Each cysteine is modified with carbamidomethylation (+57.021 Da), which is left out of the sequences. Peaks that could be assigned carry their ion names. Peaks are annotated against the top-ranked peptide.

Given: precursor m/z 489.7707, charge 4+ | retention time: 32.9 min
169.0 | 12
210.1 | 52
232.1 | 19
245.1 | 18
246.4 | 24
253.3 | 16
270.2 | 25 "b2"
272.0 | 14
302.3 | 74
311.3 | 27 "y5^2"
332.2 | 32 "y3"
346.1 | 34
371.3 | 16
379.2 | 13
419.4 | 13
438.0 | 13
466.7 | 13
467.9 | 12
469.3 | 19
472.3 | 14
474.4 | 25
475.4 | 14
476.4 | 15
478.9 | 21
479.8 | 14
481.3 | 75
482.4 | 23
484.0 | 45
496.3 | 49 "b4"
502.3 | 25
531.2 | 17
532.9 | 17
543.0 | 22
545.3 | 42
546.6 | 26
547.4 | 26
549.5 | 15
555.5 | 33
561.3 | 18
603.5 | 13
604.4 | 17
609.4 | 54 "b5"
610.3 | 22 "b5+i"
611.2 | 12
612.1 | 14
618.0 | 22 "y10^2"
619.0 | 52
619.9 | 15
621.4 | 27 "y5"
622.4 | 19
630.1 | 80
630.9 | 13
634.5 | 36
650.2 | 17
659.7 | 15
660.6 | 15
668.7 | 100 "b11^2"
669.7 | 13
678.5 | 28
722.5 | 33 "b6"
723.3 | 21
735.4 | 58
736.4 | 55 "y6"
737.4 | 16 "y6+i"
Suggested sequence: LRPEILKEIQDECGKK (confidence 99%)
Modifications: only the fixed ones
Calculated mass: 1955.0510 Da
Error: +1.4 ppm
Explained intensity: 26%
Backbone bonds with an ion: 7 of 15
Measured neutral mass: 1955.054 Da
Order not shown by the fragments: L1-R2, P3-E4, K7-Q10, E12-C13, G14-K16

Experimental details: Species: Cutibacterium granulosum DSM 20700. The proteins had been digested by trypsin. Data were collected with CID fragmentation on Orbitrap Fusion Lumos. MS2 resolution: low (0.5 m/z tolerance).